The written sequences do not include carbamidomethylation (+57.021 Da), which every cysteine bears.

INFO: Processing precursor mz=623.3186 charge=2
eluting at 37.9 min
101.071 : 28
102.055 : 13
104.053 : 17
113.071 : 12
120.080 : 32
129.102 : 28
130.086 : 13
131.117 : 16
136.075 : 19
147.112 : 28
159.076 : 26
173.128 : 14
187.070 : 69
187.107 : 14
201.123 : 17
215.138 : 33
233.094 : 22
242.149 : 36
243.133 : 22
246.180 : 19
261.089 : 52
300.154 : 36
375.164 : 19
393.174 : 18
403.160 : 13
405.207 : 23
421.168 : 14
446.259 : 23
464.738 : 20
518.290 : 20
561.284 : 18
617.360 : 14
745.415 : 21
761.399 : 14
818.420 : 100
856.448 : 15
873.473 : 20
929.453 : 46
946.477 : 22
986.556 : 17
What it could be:
  DALQGSLDAEVK	0.99
Modified residues: none
Formula: C52H88N14O21
Precursor mass error: -1.8 ppm
Share of listed intensity explained: 57%
Precursor neutral mass: 1244.623 Da
Cleavage: one end was not made by the enzyme
Order not shown by the fragments: D1-A2, S6-L7, A9-E10
Ions assigned: 101.071 is Q immonium; 102.055 is E immonium; 129.102 is y1-H2O; 130.086 is y1-NH3; 147.112 is y1; 159.076 is a2; 173.128 is int. SL-CO; 187.070 is b2; 201.123 is int. SL; 242.149 is int. LQ; 246.180 is y2; 300.154 is b3; 446.259 is y4; 464.738 is y9-H2O^2+; 561.284 is y5; 761.399 is y7; 818.420 is y8; 929.453 is y9-NH3; 946.477 is y9

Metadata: Species sampled: Actinia fragacea. Conditions of this sample: extract: SDT buffer protein extract, trypsin digest. The digesting enzyme was trypsin. Acquired on Q Exactive HF with HCD.